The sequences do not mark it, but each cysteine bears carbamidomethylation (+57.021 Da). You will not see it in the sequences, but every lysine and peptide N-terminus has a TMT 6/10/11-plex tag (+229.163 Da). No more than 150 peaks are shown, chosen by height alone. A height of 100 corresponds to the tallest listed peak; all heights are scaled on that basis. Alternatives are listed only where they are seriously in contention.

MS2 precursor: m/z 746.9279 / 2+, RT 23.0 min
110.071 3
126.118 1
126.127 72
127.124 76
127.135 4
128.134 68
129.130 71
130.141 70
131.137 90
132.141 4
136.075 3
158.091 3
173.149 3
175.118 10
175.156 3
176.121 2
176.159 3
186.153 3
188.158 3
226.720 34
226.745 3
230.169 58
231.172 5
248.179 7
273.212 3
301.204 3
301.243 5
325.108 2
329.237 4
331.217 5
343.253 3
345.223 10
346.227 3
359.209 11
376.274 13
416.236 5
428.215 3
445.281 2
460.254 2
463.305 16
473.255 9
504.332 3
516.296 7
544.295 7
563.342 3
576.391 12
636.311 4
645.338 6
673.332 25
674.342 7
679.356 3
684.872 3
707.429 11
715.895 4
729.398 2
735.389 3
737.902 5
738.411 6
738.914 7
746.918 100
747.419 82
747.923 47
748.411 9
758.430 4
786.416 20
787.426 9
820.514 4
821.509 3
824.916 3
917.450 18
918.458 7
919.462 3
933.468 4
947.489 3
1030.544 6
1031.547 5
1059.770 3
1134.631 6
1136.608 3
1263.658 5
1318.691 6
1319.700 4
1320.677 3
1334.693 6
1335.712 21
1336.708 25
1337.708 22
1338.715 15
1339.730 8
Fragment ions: y1 at 376.274; y2 at 463.305; y3 at 576.391; y4 at 707.429; y5 at 820.514; y8 at 1134.631; b1 at 359.209; b2 at 473.255; b3 at 544.295; b4 at 673.332; b5 at 786.416; b6 at 917.450; b7 at 1030.544; a1 at 331.217; a3 at 516.296; a4 at 645.338; a5 at 758.430; precursor-NH3(2+) at 738.411; precursor(2+) at 746.918; internal NAEL at 428.215; whole tag at 230.169; tag reporter at 126.118; tag reporter at 126.127; tag reporter at 127.124; tag reporter at 127.135; tag reporter at 128.134; tag reporter at 129.130; tag reporter at 130.141; tag reporter at 131.137; tag reporter 13C at 132.141; whole tag 13C at 231.172; b4 13C at 674.342; precursor-NH3(2+) 13C at 738.914; precursor(2+) 13C at 747.419; precursor(2+) 13C2 at 747.923; b5 13C at 787.426; y5 13C at 821.509; b6 13C at 918.458; b6 13C2 at 919.462; b7 13C at 1031.547
Assignment: ENAELMISK (fairly confident, 90%)
Mods: only the fixed ones; Formula: C59[13C]8H115N13[15N]2O20S; Calculated mass: 1491.8373 Da; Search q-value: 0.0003; Precursor neutral mass: 1491.841 Da; Order taken from the database: none

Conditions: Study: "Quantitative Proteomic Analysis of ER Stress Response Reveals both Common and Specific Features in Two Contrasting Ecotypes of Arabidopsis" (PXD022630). The sample originates from Arabidopsis thaliana. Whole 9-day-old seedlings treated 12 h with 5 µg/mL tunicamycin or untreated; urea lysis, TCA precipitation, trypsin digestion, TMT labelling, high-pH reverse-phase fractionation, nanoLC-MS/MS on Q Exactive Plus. The sample: material: whole seedlings. Digestion was done with trypsin. Spectra were acquired by HCD fragmentation.